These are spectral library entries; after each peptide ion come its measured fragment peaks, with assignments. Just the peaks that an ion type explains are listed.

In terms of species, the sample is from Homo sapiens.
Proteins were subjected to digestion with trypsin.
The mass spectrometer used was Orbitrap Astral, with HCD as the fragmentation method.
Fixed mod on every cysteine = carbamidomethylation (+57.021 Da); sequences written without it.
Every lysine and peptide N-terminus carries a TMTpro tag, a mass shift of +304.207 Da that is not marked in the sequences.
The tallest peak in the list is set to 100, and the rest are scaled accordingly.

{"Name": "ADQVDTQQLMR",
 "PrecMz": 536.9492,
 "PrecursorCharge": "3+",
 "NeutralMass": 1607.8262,
 "peakList": [[112.086, 8, "immonium R-NH3"], [175.119, 49, "y1"], [289.132, 8, "y2-NH3"], [305.213, 27, "cleaved tag"], [306.159, 25, "y2"], [376.250, 20, "b1"], [419.240, 21, "y3"], [491.277, 95, "b2"], [530.272, 9, "y4-NH3"], [547.302, 20, "y4"], [591.345, 29, "a3"], [602.306, 10, "b3-NH3"], [619.335, 100, "b3"], [658.333, 9, "y5-NH3"], [675.358, 29, "y5"], [718.399, 7, "b4"], [776.407, 38, "y6"], [833.430, 17, "b5"], [873.425, 27, "y7-H2O"], [891.435, 81, "y7"]]}
Est. probability: 99%

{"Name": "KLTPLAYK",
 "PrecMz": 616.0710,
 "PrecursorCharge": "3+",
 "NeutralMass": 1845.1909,
 "peakList": [[136.075, 22, "immonium Y"], [282.182, 10, "int PLA"], [305.213, 21, "cleaved tag"], [369.268, 9, "b1²⁺"], [451.317, 100, "y1"], [467.320, 13, "b3-H2O²⁺"], [476.329, 51, "b3²⁺"], [581.395, 82, "b5²⁺"], [614.383, 18, "y2"], [685.417, 18, "y3"], [895.564, 54, "y5"], [996.605, 10, "y6"], [1109.683, 12, "y7"]]}
Est. probability: 98%

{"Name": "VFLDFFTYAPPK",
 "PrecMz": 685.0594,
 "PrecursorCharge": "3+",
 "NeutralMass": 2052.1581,
 "peakList": [[120.080, 100, "immonium F"], [136.075, 47, "immonium Y"], [274.688, 9, "y2²⁺"], [323.216, 21, "y3²⁺"], [376.185, 19, "int FLD"], [404.288, 15, "b1"], [451.322, 45, "y1"], [548.378, 40, "y2"], [551.346, 14, "b2"], [645.436, 36, "y3"], [646.429, 32, "b3-H2O"], [664.429, 12, "b3"], [779.465, 24, "b4"], [926.531, 11, "b5"], [927.542, 13, "b5 isotope"], [1156.640, 50, "b7-H2O"], [1408.752, 9, "b9"]]}
Est. probability: 99%

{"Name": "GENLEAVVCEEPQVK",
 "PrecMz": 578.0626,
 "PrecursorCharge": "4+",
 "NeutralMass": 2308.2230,
 "peakList": [[143.118, 5, "int AV-CO"], [171.113, 4, "int AV"], [198.124, 4, "int PQ-CO"], [199.143, 5, "int VV"], [201.086, 5, "int EA"], [226.118, 34, "int PQ"], [232.111, 5, "int VC-CO"], [243.134, 10, "int LE"], [260.105, 13, "int VC"], [262.084, 6, "int CE-CO"], [290.079, 20, "int CE"], [305.214, 8, "cleaved tag"], [337.152, 6, "int EPQ-H2O"], [355.163, 4, "int EPQ"], [362.233, 6, "b1"], [379.737, 6, "y4-NH3²⁺"], [388.253, 24, "y4²⁺"], [389.146, 8, "int VCE"], [401.113, 3, "int CEE-H2O"], [419.124, 22, "int CEE"], [451.320, 70, "y1"], [491.275, 20, "b2"], [518.190, 10, "int VCEE"], [550.386, 52, "y2"], [588.301, 5, "b3-NH3"], [605.321, 100, "b3"], [646.846, 6, "y8²⁺"], [660.435, 9, "y3-H2O"], [661.417, 7, "y3-NH3"], [678.447, 11, "y3"], [700.391, 4, "b4-H2O"], [718.404, 28, "b4"], [775.500, 48, "y4"], [847.447, 28, "b5"], [904.552, 5, "y5"], [918.482, 20, "b6"], [1016.554, 4, "y6-NH3"], [1017.551, 10, "b7"]]}
Est. probability: 99%